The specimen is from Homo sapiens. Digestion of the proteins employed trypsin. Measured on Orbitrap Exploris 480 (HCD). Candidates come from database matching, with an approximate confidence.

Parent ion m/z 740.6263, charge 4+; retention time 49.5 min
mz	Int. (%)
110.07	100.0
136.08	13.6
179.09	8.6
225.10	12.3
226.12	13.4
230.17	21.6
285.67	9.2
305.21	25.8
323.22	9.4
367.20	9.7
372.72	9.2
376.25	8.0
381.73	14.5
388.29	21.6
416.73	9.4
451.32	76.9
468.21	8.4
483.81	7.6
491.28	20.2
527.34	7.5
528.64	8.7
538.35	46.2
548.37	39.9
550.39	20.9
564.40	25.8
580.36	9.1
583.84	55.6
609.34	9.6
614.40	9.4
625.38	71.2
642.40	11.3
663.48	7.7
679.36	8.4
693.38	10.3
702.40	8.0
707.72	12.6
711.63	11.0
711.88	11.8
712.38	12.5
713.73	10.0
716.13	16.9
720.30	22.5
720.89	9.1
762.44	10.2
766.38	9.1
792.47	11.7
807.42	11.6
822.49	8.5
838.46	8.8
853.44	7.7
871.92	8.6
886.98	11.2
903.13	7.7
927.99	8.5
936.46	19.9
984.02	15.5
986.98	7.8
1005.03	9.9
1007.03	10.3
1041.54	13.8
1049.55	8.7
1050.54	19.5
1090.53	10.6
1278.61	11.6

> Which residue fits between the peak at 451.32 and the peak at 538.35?
Peak-to-peak difference 87.03; matches serine (S), residue mass 87.03.

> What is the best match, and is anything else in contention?
[+304.2071]-ADTSQEIC[+57.0215]S[+79.9663]PRLPISASHSSK[+304.2071]
Estimated probability: 0.99

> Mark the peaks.
ion	m/z
Imm-H	110.07
SH internal	225.10
whole tag	305.21
y4-18^2	372.72
b1	376.25
y4^2	381.73
y1	451.32
b2	491.28
y12^3	528.64
y2	538.35
y9^2	609.34
y3	625.38
b4	679.36
precursor-98^4	716.13
y4	762.44
b11-98^2	766.38
y12^2	792.47
b5	807.42
b12^2	871.92
b14-98^2	927.99
b6	936.46
b16-98^2	1007.03
b7	1049.55
b17-98^2	1050.54
b17-18^2	1090.53
b9-98	1278.61

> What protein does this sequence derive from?
Nuclear pore complex protein Nup98-Nup96 (NUP98, P52948), residues 1020 to 1040.

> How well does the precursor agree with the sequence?
The m/z should be 740.6265 in theory, so the error is -0.2 ppm.

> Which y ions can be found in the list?
y1, y2, y3, y4, y9 and y12.

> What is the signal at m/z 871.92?
m/z 871.92 = b12^2; the first 12 residues (ADTSQEICSPRL), charge 2+.